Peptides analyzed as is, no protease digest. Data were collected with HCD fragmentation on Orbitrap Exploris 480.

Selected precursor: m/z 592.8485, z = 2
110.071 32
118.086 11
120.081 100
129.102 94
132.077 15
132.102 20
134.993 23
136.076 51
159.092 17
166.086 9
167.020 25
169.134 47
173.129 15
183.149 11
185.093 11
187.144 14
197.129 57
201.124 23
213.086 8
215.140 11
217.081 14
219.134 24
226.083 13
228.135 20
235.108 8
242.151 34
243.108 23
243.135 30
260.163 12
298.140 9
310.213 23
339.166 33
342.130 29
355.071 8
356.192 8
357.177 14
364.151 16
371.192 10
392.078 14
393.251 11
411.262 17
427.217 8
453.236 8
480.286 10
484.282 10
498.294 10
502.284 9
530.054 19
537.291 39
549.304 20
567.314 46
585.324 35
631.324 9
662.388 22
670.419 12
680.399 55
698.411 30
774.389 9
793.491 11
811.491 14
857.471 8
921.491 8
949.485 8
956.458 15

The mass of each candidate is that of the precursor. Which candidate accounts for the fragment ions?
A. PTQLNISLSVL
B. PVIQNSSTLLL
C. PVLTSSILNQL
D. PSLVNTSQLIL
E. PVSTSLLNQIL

Choice C, PVLTSSILNQL. How many b and y ions match? 1 for A, 3 for B, 9 for C, 2 for D and 4 for E.

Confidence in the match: confident, 99%
Ions assigned: y1 at 132.10 | a2 at 169.13 | b2 at 197.13 | y2-H2O at 242.15 | y2-NH3 at 243.14 | y2 at 260.16 | b3 at 310.21 | y3-H2O at 356.19 | y3-NH3 at 357.18 | b4-H2O at 393.25 | b4 at 411.26 | b5-H2O at 480.29 | b5 at 498.29 | b6-H2O at 567.31 | b6 at 585.32 | a7 at 670.42 | b7-H2O at 680.40 | b7 at 698.41 | b8-H2O at 793.49 | b8 at 811.49 | y8-H2O at 857.47